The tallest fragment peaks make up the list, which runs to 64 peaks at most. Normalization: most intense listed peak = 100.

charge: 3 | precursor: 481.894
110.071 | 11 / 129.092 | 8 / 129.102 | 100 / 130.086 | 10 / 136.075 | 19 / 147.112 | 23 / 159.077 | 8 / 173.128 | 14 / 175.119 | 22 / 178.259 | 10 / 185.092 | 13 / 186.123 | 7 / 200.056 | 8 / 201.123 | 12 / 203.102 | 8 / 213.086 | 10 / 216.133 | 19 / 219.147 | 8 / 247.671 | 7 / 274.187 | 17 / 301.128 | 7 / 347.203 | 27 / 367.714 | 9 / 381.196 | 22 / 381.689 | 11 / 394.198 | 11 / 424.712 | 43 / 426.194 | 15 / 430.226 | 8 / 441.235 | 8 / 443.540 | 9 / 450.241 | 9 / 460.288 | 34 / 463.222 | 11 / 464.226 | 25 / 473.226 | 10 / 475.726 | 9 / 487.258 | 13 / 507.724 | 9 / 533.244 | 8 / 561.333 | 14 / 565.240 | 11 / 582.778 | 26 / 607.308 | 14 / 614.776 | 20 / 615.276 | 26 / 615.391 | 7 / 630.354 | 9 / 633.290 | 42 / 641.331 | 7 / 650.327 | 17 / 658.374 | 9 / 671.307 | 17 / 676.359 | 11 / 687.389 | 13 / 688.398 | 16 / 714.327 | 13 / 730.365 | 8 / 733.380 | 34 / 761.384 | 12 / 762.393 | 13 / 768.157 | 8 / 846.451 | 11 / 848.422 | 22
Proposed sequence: SKVDYHYQTM(ox)R
Certainty: secure
Modifications: oxidation on M10
Intensity explained: 27%
Order taken from the database: S1-K2, Y7-M10
Labelled peaks:
  110.071 imm. H
  136.075 imm. Y
  175.119 y1
  203.102 y3-H2O++
  216.133 b2
  394.198 y6-CH4SO++
  426.194 y6++
  430.226 b4
  475.726 y7-CH4SO++
  487.258 y4-CH4SO
  507.724 y7++
  533.244 y4-H2O
  565.240 y8++
  582.778 y9-CH4SO++
  614.776 y9++
  615.276 y9++ 13C
  650.327 y5-CH4SO
  714.327 y5
  730.365 b6

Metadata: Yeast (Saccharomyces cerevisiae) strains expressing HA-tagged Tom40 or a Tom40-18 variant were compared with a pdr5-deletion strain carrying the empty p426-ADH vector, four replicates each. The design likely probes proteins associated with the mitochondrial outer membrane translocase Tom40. Proteins were subjected to digestion with trypsin. Fragmentation by HCD.